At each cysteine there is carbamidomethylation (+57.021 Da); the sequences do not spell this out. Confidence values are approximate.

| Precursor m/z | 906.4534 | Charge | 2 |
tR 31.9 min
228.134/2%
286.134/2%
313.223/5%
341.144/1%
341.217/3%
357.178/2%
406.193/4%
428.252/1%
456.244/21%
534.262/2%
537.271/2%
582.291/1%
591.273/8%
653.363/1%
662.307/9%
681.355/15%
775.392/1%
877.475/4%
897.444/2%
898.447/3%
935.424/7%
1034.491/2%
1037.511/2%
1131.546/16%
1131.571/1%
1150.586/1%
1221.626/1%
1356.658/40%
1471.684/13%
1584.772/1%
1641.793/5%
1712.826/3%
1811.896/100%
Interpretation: VAGIDPQPVCIAGQDSGK [very high]
Modifications: only the fixed ones
Molecular formula: C76H126N22O27S
Calculated monoisotopic mass: 1810.8883 Da
Explained intensity: 96%
From protein: Vegetatible incompatibility protein HET-E-1 (CCNA_00326, A0A0H3C517)
Labelled peaks: 1811.896 (precursor); 1356.658 (y13); 456.244 (b5); 1131.546 (y11); 681.355 (b7); 1471.684 (y14); 662.307 (y7); 591.273 (y6); 935.424 (y9); 1641.793 (y16); 313.223 (a4); 877.475 (b9); 406.193 (y4); 341.217 (b4); 1712.826 (y17); 1037.511 (b10); 1034.491 (y10); 897.444 (precursor-H2O^2); 357.178 (int AGID); 228.134 (b3); 653.363 (a7); 1584.772 (y15); 1221.626 (b12); 341.144 (int DPQ); 775.392 (y8); 1150.586 (b11); 428.252 (a5)

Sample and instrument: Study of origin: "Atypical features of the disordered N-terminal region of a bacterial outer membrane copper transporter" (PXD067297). The origin of the sample is Caulobacter vibrioides NA1000. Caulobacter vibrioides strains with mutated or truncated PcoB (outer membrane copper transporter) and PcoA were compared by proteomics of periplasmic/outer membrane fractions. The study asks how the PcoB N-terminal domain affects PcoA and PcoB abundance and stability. Sample conditions: strain: NA1000; medium: PYE. The protease used was trypsin. MS instrument: timsTOF Pro.